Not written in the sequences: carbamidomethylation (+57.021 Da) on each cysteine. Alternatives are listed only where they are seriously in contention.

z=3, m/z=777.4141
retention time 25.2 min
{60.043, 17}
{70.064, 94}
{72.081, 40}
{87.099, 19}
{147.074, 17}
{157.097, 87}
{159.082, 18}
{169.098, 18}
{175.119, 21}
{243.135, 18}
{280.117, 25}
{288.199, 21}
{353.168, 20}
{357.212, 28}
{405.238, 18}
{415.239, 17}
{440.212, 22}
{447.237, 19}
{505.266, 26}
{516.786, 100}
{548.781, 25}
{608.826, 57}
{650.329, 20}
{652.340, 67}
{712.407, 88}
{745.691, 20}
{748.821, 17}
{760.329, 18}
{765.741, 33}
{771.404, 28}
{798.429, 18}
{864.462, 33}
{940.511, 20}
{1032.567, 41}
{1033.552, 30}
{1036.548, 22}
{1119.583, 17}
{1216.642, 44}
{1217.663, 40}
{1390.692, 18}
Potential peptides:
1. LRPTPFPMSSPSPALDFWKR (fairly high)
PTMs: none; Elemental formula: C109H164N28O27S; Calculated monoisotopic mass: 2329.2041 Da; Error: +7.0 ppm; Cleavages seen: 9 of 19; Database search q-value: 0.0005; Precursor neutral mass: 2329.220 Da; Stretches of unproven order: L1-F6, P13-A14, L15-K19
Peaks accounted for: 516.786 = y8^2, 70.064 = imm. P, 712.407 = b6, 652.340 = y11^2, 608.826 = y10^2, 1216.642 = y10, 1032.567 = y8, 864.462 = y6, 771.404 = p-H2O^3, 505.266 = b9-H2O^2, 548.781 = b10-H2O^2, 175.119 = y1, 940.511 = b8, 169.098 = int. PA, 1390.692 = y12, 405.238 = b7^2, 1119.583 = y9

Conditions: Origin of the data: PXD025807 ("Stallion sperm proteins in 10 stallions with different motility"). The sample material stems from Equus caballus. Digest: trypsin. Fragmentation was done with CID.